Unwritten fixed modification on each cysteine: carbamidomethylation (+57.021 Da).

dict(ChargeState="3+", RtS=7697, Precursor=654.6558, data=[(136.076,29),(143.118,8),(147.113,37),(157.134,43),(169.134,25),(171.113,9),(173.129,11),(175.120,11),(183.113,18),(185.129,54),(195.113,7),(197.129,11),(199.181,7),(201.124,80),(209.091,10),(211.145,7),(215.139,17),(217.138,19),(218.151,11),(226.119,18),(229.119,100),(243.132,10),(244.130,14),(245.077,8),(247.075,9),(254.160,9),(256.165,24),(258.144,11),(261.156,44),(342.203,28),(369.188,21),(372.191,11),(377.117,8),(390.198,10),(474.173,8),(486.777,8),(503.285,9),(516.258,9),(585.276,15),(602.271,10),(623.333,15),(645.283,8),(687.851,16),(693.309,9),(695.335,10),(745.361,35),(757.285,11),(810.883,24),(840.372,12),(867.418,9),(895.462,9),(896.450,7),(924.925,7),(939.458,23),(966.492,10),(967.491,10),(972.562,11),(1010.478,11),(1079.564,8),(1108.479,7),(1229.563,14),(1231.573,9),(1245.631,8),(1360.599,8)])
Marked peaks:
y1 +K 147.11
y2 +N 261.16
y3 +E 390.20
y4 +L 503.29
y8 972.56
y8++ 486.78
y11 +GTD 1245.63
y11++ 623.33
y12++ +E 687.85
y13++ +D 745.36
y14++ +M 810.88
y15++ +L 867.42
y16++ +D 924.93
b2 +LD 229.12
b3 +L 342.20
y2-NH3 244.13
y3-H2O 372.19
a2 201.12
internal EI-CO 215.14
internal EI 243.13
internal DE 245.08
internal MD 247.08
Likeliest peptide: LDLMDEGTDAREILENK
Posterior probability: 99%
Chemical formula: C81H136N22O32S; Theoretical neutral mass: 1960.9412 Da; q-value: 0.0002; From protein: Dynamin (dyn-1, P39055); Order taken from the database: G7-D9, A10-I13

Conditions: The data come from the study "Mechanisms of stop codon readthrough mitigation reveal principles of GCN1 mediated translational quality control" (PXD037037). The study covers Caenorhabditis elegans and Homo sapiens. Proteolysis: trypsin. The spectra come from Q Exactive HF, and fragmentation was by HCD.